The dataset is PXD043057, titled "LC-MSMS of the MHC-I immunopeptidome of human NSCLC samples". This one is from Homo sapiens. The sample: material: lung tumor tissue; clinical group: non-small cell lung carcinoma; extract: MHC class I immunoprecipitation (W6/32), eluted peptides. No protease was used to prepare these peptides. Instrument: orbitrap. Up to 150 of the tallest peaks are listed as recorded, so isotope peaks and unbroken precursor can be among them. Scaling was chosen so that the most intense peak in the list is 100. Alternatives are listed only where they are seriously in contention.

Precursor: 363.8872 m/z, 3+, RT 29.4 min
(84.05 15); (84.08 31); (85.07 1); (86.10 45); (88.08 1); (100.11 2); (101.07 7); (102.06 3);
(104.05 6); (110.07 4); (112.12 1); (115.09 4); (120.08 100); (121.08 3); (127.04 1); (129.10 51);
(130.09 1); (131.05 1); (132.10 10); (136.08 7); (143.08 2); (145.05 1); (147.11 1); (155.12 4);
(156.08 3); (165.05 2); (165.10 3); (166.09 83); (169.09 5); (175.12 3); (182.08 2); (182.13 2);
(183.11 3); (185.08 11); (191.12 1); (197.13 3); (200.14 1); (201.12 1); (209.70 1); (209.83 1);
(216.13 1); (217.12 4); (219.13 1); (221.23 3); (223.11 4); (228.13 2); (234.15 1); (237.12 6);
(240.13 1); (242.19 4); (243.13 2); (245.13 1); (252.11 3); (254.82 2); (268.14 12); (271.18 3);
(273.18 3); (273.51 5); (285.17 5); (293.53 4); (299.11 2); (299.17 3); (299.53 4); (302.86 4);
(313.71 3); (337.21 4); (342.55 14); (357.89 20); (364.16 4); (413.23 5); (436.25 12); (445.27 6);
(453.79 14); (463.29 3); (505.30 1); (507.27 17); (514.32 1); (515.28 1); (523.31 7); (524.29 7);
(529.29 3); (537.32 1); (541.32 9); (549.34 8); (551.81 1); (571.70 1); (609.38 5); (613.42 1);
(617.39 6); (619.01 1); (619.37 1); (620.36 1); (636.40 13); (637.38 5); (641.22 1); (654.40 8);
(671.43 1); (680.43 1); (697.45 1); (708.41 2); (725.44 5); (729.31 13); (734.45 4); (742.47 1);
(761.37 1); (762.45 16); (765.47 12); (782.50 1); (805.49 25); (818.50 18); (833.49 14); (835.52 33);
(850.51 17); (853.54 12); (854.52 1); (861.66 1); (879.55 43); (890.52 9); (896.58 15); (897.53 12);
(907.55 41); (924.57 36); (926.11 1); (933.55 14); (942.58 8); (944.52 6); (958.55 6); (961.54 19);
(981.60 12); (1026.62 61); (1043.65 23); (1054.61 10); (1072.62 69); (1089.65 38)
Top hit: QRQKIKAAF
Reliability: very likely, 90%
Modified residues: none
Precursor error: -5.2 ppm
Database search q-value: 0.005
Source protein: Annexin A7 (ANXA7, P20073)
Residues: 219-227
Neutral mass: 1088.640 Da
Fragment ions:
- y1 +F, 166.09
- y2 +A, 237.12
- y4 +KA, 436.25
- y5 +I, 549.34
- y7 +QK, 805.49
- b2 +QR, 285.17
- b3 +Q, 413.23
- b4 +K, 541.32
- b5 +I, 654.40
- b6 +K, 782.50
- b7 +A, 853.54
- b8 +A, 924.57
- b2-NH3, 268.14
- b4-H2O, 523.31
- b4-NH3, 524.29
- b5-H2O, 636.40
- b5-NH3, 637.38
- b6-NH3, 765.47
- b7-H2O, 835.52
- b8-NH3, 907.55
- b8-H2O^2+, 453.79
- a1, 101.07
- a8, 896.58
- prec-H2O^3+, 357.89
- prec, 1089.65
- internal AA-CO, 115.09
- internal AA, 143.08
- internal KA, 200.14
- internal KI, 242.19
- internal KAA, 271.18
- imm(Q-NH3), 84.05
- imm(K-NH3), 84.08
- imm(L/I), 86.10
- imm(F), 120.08
- imm(F) isotope, 121.08